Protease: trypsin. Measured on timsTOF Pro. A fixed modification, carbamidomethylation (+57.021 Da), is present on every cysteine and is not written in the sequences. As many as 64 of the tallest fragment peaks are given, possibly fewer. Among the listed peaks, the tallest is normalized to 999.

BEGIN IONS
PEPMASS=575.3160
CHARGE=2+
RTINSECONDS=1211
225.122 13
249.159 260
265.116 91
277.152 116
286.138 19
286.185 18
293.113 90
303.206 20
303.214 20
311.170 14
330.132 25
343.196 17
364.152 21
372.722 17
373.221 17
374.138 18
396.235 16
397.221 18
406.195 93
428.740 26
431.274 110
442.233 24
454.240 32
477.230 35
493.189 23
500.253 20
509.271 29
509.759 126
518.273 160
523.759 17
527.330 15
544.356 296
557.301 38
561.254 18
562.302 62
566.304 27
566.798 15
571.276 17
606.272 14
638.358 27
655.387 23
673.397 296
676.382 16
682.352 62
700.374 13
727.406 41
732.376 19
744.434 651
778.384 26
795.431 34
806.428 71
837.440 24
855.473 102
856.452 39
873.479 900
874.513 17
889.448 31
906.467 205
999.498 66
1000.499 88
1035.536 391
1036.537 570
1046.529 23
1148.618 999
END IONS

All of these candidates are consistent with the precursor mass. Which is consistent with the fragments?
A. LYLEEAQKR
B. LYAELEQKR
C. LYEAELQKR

C, sequence LYEAELQKR.

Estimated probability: 0.99
Fragment matches: 249.159 = a2, 265.116 = int YE-CO, 277.152 = b2, 286.185 = y2-NH3, 293.113 = int YE, 303.214 = y2, 330.132 = int EAE, 364.152 = int YEA, 372.722 = y6++, 406.195 = b3, 431.274 = y3, 477.230 = b4, 493.189 = int YEAE, 527.330 = y4-NH3, 544.356 = y4, 566.304 = prec-H2O++, 566.798 = prec-NH3++, 606.272 = b5, 655.387 = y5-H2O, 673.397 = y5, 727.406 = y6-NH3, 744.434 = y6, 855.473 = y7-H2O, 856.452 = y7-NH3, 873.479 = y7, 1036.537 = y8